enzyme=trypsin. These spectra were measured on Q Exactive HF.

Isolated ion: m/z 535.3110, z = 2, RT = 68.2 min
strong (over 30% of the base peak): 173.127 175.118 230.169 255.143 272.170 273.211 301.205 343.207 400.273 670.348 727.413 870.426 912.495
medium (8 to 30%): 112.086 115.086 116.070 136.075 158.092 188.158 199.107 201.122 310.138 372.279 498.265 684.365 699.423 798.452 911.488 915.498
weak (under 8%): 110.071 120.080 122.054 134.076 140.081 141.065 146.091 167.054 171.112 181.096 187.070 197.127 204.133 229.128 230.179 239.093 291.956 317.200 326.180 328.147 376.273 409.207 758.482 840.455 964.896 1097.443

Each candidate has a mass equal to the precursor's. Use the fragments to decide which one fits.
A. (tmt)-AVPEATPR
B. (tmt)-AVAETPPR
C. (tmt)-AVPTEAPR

C: (tmt)-AVPTEAPR. Per candidate, the matched b and y ions number 6 for A, 6 for B and 8 for C.

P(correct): 0.98
Annotation: imm(R-NH3) at 112.086; y1-NH3 at 158.092; int(PT-CO) at 171.112; y1 at 175.118; int(PT-H2O) at 181.096; int(VP) at 197.127; int(PT) at 199.107; tag ion at 230.169; y2-NH3 at 255.143; y2 at 272.170; a1 at 273.211; b1 at 301.205; int(PTE-H2O) at 310.138; y3-NH3 at 326.180; int(PTE) at 328.147; y3 at 343.207; a2 at 372.279; b2 at 400.273; y6 at 670.348; a5 at 699.423; b5 at 727.413; b6 at 798.452